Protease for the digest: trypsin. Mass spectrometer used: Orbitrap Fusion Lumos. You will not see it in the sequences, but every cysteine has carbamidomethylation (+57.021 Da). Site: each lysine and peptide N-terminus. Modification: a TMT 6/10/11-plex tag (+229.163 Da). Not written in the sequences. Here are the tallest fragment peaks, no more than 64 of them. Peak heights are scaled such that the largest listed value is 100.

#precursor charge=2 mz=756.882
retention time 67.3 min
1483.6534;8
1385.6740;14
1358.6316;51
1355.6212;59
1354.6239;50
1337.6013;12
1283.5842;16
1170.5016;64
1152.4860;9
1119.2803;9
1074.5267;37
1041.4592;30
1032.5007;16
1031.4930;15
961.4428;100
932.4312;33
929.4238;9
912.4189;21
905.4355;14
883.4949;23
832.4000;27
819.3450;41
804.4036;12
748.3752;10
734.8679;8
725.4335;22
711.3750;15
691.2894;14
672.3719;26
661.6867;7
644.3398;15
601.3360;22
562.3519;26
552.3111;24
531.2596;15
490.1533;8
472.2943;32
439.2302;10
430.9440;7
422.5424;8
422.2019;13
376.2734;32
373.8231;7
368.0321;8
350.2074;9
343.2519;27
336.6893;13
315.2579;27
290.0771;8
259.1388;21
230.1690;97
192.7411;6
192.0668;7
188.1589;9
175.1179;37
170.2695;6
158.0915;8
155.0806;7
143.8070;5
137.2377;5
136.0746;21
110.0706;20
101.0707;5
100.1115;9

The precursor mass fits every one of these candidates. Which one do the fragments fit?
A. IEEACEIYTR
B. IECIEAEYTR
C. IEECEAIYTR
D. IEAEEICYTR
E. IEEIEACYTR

The answer is IEEACEIYTR, option A. The number of matched b and y ions is 13 for A, 7 for B, 11 for C, 8 for D and 9 for E.

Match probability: 99%
Marked peaks:
- y1, 175.1179
- y3, 439.2302
- y4, 552.3111
- y7, 912.4189
- y8, 1041.4592
- y9, 1170.5016
- b1, 343.2519
- b2, 472.2943
- b3, 601.3360
- b4, 672.3719
- b5, 832.4000
- b6, 961.4428
- b7, 1074.5267
- y1-NH3, 158.0915
- y2-NH3, 259.1388
- y3-NH3, 422.2019
- y9-H2O, 1152.4860
- a1, 315.2579
- a5, 804.4036
- int(CE), 290.0771
- int(EEAC), 490.1533
- immonium Y, 136.0746
- cleaved tag, 230.1690